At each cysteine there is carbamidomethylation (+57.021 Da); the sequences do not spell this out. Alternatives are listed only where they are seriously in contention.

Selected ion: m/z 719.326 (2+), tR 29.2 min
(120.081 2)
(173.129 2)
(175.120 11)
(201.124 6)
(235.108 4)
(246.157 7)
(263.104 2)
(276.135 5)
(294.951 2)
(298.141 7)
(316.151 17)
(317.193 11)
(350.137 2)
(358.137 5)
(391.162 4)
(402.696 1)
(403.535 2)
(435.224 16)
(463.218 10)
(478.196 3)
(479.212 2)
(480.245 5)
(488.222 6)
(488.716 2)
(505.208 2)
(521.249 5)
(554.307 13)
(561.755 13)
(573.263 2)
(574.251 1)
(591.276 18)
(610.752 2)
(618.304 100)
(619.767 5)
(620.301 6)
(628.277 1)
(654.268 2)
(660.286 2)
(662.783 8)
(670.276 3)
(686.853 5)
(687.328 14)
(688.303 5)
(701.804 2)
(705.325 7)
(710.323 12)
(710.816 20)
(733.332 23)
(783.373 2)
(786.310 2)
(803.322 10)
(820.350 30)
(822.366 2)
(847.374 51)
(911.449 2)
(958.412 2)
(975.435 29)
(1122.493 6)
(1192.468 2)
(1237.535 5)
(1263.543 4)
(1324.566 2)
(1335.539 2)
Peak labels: 175.12 -> y1 +R, 246.16 -> y2 +A, 317.19 -> y3 +A, 521.25 -> y5 +GM(ox), 618.30 -> y6 +P, 733.33 -> y7 +D, 847.37 -> y8 +N, 975.44 -> y9 +Q, 488.22 -> y9++, 1122.49 -> y10 +F, 561.76 -> y10++, 1237.54 -> y11 +D, 1324.57 -> y12 +S, 662.78 -> y12++, 201.12 -> b2 +LS, 316.15 -> b3 +D, 463.22 -> b4 +F, 591.28 -> b5 +Q, 705.33 -> b6 +N, 820.35 -> b7 +D, 1263.54 -> b12, 554.31 -> y6-CH4SO, 783.37 -> y8-CH4SO, 958.41 -> y9-NH3, 479.21 -> y9-H2O++, 610.75 -> y11-NH3++, 654.27 -> y12-NH3++, 298.14 -> b3-H2O, 573.26 -> b5-H2O, 574.25 -> b5-NH3, 688.30 -> b6-NH3, 803.32 -> b7-NH3, 173.13 -> a2, 435.22 -> a4, 687.33 -> p-CH4SO++, 710.32 -> p-H2O++, 710.82 -> p-NH3++, 235.11 -> int. DF-CO, 263.10 -> int. DF, 276.14 -> int. FQ, 350.14 -> int. SDF, 358.14 -> int. QND, 391.16 -> int. DFQ, 478.20 -> int. SDFQ, 505.21 -> int. DFQN, 120.08 -> immonium F
Proposed sequence: LSDFQNDPGM(ox)AAR
Estimated confidence: high
Not ruled out: none
PTMs: oxidation on M10; Calculated mass: 1436.6354 Da; Share of listed intensity explained: 92%; From protein: Probable G-protein coupled receptor 156 (GPR156, Q8NFN8); Location: 429-441; Measured neutral mass: 1436.637 Da

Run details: Sample source (organism): Homo sapiens. The spectra were recorded with HCD fragmentation.